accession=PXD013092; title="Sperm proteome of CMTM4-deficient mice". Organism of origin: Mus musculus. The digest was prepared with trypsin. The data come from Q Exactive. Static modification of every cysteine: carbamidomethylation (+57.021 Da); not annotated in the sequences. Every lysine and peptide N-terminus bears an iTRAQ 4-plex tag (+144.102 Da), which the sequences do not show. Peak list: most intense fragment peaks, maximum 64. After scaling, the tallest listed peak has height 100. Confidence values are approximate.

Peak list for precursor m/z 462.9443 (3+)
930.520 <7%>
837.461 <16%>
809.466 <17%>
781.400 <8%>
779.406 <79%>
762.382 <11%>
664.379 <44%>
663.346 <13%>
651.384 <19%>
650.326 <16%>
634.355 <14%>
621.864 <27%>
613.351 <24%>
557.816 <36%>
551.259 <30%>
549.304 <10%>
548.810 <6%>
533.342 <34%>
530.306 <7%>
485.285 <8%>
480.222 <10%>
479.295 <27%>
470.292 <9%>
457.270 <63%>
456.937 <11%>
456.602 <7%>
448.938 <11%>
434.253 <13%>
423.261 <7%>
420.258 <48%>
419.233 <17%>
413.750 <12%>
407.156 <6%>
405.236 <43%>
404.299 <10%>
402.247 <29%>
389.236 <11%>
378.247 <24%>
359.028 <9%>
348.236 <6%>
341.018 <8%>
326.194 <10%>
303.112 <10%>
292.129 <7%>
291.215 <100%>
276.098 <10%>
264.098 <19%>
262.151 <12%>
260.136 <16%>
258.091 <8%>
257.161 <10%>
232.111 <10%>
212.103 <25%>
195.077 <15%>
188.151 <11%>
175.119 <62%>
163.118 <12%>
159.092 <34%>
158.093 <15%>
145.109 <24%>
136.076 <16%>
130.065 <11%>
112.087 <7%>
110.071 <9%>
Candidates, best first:
* RRPGGWLEK (0.99)
Mods: only the fixed ones
Elemental formula: C57[13C]6H103N19[15N]2O14
Backbone bonds with an ion: 4 of 8
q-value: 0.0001
Peaks accounted for: y1 +K = 291.22; y2 +E = 420.26; y3 +L = 533.34; y7 = 930.52; b8++ = 548.81; y2-H2O = 402.25; b5-NH3 = 651.38; b5-NH3++ = 326.19; b6-NH3 = 837.46; b6-NH3++ = 419.23; precursor-H2O+++ = 456.94; precursor-NH3+++ = 457.27; int PGG = 212.10; immonium R-NH3 = 112.09; immonium W = 159.09; whole tag = 145.11